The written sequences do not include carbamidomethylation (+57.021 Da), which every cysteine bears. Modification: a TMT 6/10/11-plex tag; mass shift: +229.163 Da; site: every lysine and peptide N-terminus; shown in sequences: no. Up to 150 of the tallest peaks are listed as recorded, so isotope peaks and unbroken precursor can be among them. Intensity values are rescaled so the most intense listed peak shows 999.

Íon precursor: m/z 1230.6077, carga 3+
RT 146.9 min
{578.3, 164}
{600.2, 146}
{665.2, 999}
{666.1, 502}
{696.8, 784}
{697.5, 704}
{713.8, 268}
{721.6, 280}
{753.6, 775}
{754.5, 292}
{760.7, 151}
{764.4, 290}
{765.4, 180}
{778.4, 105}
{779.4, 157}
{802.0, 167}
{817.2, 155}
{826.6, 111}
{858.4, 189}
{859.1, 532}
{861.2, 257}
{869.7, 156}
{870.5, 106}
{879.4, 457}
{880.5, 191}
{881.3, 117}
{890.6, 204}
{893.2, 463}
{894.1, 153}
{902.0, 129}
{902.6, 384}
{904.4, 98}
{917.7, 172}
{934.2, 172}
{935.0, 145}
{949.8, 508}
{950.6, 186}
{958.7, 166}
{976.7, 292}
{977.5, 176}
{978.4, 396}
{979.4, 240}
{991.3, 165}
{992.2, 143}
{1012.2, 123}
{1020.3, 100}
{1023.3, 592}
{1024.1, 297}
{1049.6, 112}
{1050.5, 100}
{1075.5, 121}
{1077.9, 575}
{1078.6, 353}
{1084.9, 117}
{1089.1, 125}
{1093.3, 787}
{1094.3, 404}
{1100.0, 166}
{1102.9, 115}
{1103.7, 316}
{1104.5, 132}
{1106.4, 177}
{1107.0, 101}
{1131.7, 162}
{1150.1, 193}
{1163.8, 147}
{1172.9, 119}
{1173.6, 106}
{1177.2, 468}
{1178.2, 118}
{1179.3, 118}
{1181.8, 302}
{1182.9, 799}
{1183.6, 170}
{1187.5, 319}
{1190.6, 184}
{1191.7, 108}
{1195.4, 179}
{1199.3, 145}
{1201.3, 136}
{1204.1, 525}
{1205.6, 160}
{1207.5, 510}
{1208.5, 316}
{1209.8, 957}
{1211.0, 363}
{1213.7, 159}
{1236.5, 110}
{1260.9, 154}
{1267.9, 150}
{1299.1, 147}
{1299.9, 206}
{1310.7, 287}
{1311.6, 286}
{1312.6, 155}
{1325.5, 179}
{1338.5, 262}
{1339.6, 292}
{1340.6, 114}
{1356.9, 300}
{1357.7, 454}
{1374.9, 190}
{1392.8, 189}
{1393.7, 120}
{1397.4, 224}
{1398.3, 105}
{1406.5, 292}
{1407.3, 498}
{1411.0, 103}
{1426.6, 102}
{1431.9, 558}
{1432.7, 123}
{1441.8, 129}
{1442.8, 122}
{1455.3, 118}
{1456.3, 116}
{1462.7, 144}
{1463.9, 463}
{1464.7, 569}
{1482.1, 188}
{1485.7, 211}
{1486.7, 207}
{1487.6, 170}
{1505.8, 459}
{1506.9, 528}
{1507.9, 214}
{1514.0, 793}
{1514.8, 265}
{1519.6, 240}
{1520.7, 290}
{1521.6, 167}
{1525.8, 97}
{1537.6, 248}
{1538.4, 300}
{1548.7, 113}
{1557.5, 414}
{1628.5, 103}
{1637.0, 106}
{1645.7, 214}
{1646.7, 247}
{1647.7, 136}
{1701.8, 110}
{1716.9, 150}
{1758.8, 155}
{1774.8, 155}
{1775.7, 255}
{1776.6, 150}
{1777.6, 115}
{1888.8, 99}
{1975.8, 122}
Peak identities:
578.3,y(5)
665.2,y(6)
666.1,y(6)+i
696.8,b(9)^2
753.6,b(10)^2
764.4,y(7)
765.4,y(7)+i
802.0,b(11)^2
879.4,y(8)
880.5,y(8)+i
902.0,b(13)^2
958.7,b(14)^2
978.4,y(9)
979.4,y(9)+i
1023.3,b(15)^2
1075.5,y(10)-18
1093.3,y(10) or y(19)^2
1173.6,b(7)-17
1190.6,b(7)
1191.7,b(7)+i
1207.5,y(11)
1208.5,y(11)+i
1299.1,b(19)^2
1338.5,y(12)
1356.9,b(20)^2
1392.8,b(9)
1393.7,b(9)+i
1406.5,b(21)^2
1463.9,b(22)^2
1485.7,y(13)
1486.7,y(13)+i
1505.8,b(10)
1506.9,b(10)+i
1645.7,y(14)
1646.7,y(14)+i
1774.8,y(15)
Putative peptide: KLM[Oxidation]SANASDLPLSIECFMNDVDVSGTMNR (0.99)
Modifications: oxidation on M3; Calculated mass: 3688.7975 Da; Precursor error: +1.0 ppm; Protein: Heat shock 70 kDa protein 4 (HSPA4, P34932); Residues: 275-303; Protein's organism: Homo sapiens; Precursor neutral mass: 3688.801 Da; Stretches of unproven order: K1-A7, S8-D9, L12-S13, G25-R29

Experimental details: Source species: Homo sapiens. The digest was prepared with trypsin. The measurements used Orbitrap Fusion Lumos as the mass spectrometer and CID for fragmentation. Fragment tolerance: 0.5 m/z.